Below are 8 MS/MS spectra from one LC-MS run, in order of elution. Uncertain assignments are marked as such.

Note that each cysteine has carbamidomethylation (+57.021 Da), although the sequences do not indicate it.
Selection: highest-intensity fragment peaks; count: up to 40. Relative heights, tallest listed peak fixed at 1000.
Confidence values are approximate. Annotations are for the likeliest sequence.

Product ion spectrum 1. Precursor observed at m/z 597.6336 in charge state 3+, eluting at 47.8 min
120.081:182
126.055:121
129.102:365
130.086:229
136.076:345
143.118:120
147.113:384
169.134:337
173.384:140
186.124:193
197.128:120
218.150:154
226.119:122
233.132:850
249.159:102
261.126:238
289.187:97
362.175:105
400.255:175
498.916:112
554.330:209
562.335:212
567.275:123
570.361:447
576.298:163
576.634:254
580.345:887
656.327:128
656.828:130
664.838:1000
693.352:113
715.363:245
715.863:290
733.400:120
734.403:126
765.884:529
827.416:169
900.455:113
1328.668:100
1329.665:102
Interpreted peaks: 664.838 -> y12^2, 233.132 -> a2, 765.884 -> y14^2, 147.113 -> y1, 129.102 -> y1-18, 715.863 -> y13^2 isotope, 576.634 -> precursor-64^3 isotope, 715.363 -> y13^2, 261.126 -> b2, 130.086 -> y1-17, 120.081 -> F immonium, 576.298 -> precursor-64^3, 218.150 -> y2, 656.828 -> y12-17^2 isotope, 656.327 -> y12-17^2, 197.128 -> b2-64, 362.175 -> b3, 1329.665 -> y12 isotope, 1328.668 -> y12, 289.187 -> y3
Plausible peptides: {"M[Oxidation]ITTPNENNRPFAAAK": 0.90}

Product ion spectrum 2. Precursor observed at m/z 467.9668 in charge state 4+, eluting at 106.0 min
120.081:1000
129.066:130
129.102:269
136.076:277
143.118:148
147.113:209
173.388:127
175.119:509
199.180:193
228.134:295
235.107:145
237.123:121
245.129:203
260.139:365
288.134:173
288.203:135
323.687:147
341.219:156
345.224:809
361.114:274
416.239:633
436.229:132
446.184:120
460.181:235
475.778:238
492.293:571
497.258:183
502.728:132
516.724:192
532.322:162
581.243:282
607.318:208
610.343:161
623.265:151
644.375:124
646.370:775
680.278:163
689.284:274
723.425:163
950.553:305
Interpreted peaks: 120.081 -> F immonium, 345.224 -> y3, 492.293 -> y4, 175.119 -> y1, 581.243 -> b11^2, 689.284 -> b13^2, 361.114 -> b7^2, 460.181 -> b9^2, 607.318 -> y5, 516.724 -> b10^2, 680.278 -> b13-18^2, 288.203 -> y2
Plausible peptides: {"ASQHGSDVVIETDFGLR plus a calcium ion in place of two protons (+37.947 Da), site not determined": 0.90}

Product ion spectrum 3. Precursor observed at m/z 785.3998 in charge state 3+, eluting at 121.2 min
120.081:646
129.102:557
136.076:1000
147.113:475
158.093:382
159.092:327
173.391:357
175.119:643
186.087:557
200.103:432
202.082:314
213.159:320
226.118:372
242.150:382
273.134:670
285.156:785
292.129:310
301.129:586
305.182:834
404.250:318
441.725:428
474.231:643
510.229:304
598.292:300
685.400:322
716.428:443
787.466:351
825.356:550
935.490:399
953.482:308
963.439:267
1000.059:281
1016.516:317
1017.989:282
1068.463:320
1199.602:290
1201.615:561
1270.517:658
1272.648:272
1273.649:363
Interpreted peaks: 305.182 -> y3, 285.156 -> b3, 1201.615 -> y12, 186.087 -> b2, 129.102 -> y1-18, 147.113 -> y1, 716.428 -> y7, 242.150 -> internal-AVA, 158.093 -> a2, 1273.649 -> y13 isotope, 787.466 -> y8, 404.250 -> y4, 953.482 -> b10, 1272.648 -> y13
Plausible peptides: {"NAVAQAQQAAQAGNDQAAQLVSAK with an M+1 precursor": 0.90}

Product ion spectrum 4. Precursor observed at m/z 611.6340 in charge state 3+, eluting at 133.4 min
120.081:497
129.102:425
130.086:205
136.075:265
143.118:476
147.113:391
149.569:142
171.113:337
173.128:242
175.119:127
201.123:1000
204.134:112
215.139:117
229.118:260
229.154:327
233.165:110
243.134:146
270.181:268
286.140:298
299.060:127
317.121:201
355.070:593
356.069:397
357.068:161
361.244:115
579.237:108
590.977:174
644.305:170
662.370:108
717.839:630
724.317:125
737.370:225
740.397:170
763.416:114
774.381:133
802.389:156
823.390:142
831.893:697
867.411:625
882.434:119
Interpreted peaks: 201.123 -> internal-DI-28, 831.893 -> y15^2, 717.839 -> y13^2, 867.411 -> y16^2, 120.081 -> F immonium, 143.118 -> a2, 129.102 -> y1-18, 147.113 -> y1, 171.113 -> b2, 286.140 -> b3, 229.118 -> internal-DI, 130.086 -> y1-17, 644.305 -> y12^2, 774.381 -> y14^2, 215.139 -> internal-TL, 361.244 -> y3, 763.416 -> y7, 662.370 -> y6
Plausible peptides: {"VADIFSDAQTTSVDTLK plus a sodium ion in place of a proton (+21.982 Da), site not determined": 0.90}

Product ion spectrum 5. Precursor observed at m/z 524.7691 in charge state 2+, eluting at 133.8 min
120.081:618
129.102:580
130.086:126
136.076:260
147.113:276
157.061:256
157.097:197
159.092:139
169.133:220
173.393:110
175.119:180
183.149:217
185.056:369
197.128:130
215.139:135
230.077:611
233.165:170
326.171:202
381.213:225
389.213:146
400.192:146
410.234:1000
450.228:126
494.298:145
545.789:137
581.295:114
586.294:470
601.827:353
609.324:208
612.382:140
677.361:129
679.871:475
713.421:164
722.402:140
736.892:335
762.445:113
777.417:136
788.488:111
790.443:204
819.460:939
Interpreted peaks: 410.234 -> y7^2, 819.460 -> y7, 120.081 -> F immonium, 230.077 -> b2, 129.102 -> y1-18, 147.113 -> y1, 381.213 -> y3, 609.324 -> y5, 326.171 -> internal-PLD, 494.298 -> y4, 722.402 -> y6, 130.086 -> y1-17
Plausible peptides: {"DNPLDISFK": 0.50, "DNPLEVSFK": 0.45}
More than one peptide fits the precursor and some of the fragments.

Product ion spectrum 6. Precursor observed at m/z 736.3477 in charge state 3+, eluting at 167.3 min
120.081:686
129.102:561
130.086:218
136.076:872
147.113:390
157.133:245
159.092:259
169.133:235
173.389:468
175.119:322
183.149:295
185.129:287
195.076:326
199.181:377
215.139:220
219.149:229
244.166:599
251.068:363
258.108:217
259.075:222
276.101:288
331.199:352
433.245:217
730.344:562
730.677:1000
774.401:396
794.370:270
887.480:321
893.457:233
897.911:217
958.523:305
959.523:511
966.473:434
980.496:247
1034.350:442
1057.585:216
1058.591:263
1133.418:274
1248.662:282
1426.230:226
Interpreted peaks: 730.677 -> precursor-17^3, 136.076 -> Y immonium, 120.081 -> F immonium, 244.166 -> y2, 730.344 -> precursor-18^3, 129.102 -> y1-18, 1034.350 -> b9-17, 966.473 -> y18^2, 774.401 -> y7, 147.113 -> y1, 331.199 -> y3, 887.480 -> y8, 958.523 -> y9, 276.101 -> b2, 185.129 -> internal-AI, 1133.418 -> b10-17, 1058.591 -> y10 isotope, 157.133 -> internal-AI-28, 259.075 -> b2-17, 215.139 -> internal-LT, 130.086 -> y1-17, 1057.585 -> y10
Plausible peptides: {"QM[Oxidation]FGAEGYEVVAINDLTSPK and a sodium ion in place of a proton (+21.982 Da), position not fixed by the fragments": 0.40}

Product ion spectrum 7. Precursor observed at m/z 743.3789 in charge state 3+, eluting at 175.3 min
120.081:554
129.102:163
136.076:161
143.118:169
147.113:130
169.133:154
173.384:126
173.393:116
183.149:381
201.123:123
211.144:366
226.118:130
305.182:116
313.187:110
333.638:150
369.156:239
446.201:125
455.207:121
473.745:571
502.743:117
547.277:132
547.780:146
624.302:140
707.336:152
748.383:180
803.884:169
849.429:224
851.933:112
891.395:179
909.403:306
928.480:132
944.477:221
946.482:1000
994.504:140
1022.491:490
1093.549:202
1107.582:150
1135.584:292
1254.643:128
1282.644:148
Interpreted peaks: no ion series assigned
Plausible peptides: unknown

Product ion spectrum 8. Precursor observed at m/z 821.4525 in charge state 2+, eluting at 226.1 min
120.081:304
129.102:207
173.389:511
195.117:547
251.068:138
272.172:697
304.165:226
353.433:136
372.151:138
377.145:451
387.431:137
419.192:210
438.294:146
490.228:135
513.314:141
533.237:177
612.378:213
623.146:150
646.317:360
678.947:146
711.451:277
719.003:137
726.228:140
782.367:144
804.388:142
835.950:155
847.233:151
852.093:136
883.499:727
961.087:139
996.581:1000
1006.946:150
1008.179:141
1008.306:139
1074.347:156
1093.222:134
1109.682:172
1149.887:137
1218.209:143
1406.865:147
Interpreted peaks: 996.581 -> y9, 883.499 -> y8, 272.172 -> y2, 377.145 -> internal-FDN, 646.317 -> b5, 120.081 -> F immonium, 711.451 -> y6, 304.165 -> b2, 612.378 -> y5, 419.192 -> b3, 129.102 -> a1, 533.237 -> b4, 513.314 -> y4, 490.228 -> internal-FDNI
Plausible peptides: {"[Carbamyl]-LFDNILGDVVQIPR": 0.90}

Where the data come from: Label-free metaproteomics of stool microbes from healthy volunteers and ulcerative colitis patients, run in parallel with 16S rRNA sequencing, to find proteins differing between the groups. A subset of samples was also enriched with a biotinylated fluorophosphonate probe to profile active serine hydrolases. The sample: organism: human gut microbiota; material: fecal microbes (stool). The proteins were cleaved with trypsin. Fragment spectra were generated by HCD and measured on Orbitrap Fusion.